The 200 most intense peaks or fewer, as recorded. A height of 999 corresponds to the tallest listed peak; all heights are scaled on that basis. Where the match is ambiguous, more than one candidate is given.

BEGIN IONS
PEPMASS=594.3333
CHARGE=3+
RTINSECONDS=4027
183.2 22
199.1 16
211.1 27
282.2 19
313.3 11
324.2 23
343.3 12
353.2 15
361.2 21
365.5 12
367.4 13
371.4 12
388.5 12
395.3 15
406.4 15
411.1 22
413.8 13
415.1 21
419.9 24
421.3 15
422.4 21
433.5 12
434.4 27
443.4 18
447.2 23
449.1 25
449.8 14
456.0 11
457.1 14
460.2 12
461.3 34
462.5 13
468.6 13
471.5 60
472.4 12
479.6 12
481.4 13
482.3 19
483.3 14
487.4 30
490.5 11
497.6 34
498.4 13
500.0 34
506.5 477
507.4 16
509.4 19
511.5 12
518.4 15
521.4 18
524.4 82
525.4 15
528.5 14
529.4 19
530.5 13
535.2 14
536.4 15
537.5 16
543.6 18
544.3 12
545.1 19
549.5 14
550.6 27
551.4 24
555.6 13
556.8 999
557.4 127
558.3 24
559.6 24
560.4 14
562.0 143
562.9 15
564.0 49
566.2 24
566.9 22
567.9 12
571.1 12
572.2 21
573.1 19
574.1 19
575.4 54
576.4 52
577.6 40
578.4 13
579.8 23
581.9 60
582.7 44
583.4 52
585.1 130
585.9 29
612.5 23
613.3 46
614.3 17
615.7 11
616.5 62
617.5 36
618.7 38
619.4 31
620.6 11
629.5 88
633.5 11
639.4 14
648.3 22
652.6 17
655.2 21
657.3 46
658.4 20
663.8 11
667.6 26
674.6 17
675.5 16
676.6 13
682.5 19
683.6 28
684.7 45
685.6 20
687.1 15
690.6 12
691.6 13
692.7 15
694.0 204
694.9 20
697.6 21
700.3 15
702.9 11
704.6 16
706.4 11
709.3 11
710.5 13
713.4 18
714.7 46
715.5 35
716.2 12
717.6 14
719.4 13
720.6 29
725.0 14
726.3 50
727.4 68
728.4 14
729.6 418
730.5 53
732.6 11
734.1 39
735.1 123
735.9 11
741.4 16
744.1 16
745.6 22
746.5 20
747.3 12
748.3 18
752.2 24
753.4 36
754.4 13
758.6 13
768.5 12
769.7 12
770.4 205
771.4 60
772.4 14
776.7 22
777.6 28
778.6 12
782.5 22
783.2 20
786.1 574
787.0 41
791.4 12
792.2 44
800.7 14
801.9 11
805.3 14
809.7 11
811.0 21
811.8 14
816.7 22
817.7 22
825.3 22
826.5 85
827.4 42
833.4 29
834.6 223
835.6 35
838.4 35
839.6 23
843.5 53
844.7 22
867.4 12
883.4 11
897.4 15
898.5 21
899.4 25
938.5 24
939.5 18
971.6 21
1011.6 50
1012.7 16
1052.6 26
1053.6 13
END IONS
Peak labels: 487.4 is y4+, 616.5 is y5+, 729.6 is y6+, 843.5 is y7+, 1011.6 is y9+, 506.5 is y9++, 629.5 is y11++, 694.0 is y12++, 786.1 is y14++, 834.6 is y15++, 556.8 is y15+++, 324.2 is b3+, 524.4 is b5+, 770.4 is b7+, 938.5 is b9+, 1052.6 is b10+, 183.2 is a2+, 525.4 is b5+ isotope, 730.5 is y6+ isotope, 771.4 is b7+ isotope, 844.7 is y7+ isotope, 1012.7 is y9+ isotope, 1053.6 is b10+ isotope
First choice: LPLAEMDPANLEVLKK
Estimated confidence: almost certain, 99%
Other possibilities: nothing close
Calculated mass: 1779.9805 Da; Error: -1.3 ppm; Backbone bonds with an ion: 10 of 15; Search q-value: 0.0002; Precursor neutral mass: 1779.978 Da

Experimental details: Derived from Clostridioides difficile 630. Conditions of this sample: strain: 630Δerm; material: cells; extract: cytosolic protein fraction; medium: brain heart infusion (BHI) complex medium; time: late exponential phase; internal standard: 15N-labelled cells grown on 15N-CDCM. The peptides come from proteins digested with trypsin. Measured on LTQ Orbitrap Velos (CID). Low-resolution MS/MS; allow 0.5 m/z on fragment masses.